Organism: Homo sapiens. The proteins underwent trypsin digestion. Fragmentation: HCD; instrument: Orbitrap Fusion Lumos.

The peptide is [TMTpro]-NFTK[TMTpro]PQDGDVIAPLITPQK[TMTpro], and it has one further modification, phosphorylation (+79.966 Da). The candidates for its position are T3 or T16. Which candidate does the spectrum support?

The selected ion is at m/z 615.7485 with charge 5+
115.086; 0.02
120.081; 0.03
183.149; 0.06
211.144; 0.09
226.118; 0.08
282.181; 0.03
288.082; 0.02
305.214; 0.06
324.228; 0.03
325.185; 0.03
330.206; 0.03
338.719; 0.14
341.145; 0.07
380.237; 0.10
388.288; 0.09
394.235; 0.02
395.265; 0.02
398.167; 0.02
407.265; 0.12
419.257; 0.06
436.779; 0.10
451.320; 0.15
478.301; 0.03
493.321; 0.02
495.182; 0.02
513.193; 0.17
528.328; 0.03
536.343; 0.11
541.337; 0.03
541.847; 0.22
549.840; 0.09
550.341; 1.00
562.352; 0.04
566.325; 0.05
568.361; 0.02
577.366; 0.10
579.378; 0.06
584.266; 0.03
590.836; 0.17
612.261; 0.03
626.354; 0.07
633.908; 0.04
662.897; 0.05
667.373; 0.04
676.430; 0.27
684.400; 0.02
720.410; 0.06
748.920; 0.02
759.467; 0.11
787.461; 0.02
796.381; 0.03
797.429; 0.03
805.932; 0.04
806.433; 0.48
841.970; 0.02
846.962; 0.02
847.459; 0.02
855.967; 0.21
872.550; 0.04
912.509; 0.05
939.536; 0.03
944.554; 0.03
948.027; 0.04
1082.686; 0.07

Modified at T16: [TMTpro]-NFTK[TMTpro]PQDGDVIAPLIT[Phospho]PQK[TMTpro]. T16, not T3, is consistent with b4^2 at 550.341, b9^2 at 806.433 and b10^2 at 855.967.

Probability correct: 99%
Fragment ions: 120.081 (Imm-F), 183.149 (internal-PL-CO), 211.144 (internal-PL), 226.118 (internal-PQ), 282.181 (internal-IAP), 288.082 (internal-DGD), 305.214 (cleaved tag), 324.228 (internal-PLI), 330.206 (y3-NH3^2), 338.719 (y3^2), 341.145 (internal-PQD), 380.237 (y4-H3PO4^2), 395.265 (internal-IAPL), 398.167 (internal-PQDG), 419.257 (b1), 436.779 (y5-H3PO4^2), 451.320 (y1), 493.321 (y6-H3PO4^2), 513.193 (internal-PQDGD), 541.337 (b4-H2O^2), 541.847 (y7-H3PO4^2), 550.341 (b4^2), 562.352 (y2-NH3), 566.325 (b2), 577.366 (y8-H3PO4^2), 579.378 (y2), 590.836 (y7^2), 612.261 (internal-PQDGDV), 626.354 (y8^2), 633.908 (y9-H3PO4^2), 662.897 (b6^2), 667.373 (b3), 676.430 (y3), 720.410 (b7^2), 748.920 (b8^2), 759.467 (y4-H3PO4), 797.429 (b9-H2O^2), 806.433 (b9^2), 846.962 (b10-H2O^2), 847.459 (b10-NH3^2), 855.967 (b10^2), 872.550 (y5-H3PO4), 912.509 (b11^2), 939.536 (y15-H3PO4^2), 948.027 (b12^2), 1082.686 (y7-H3PO4)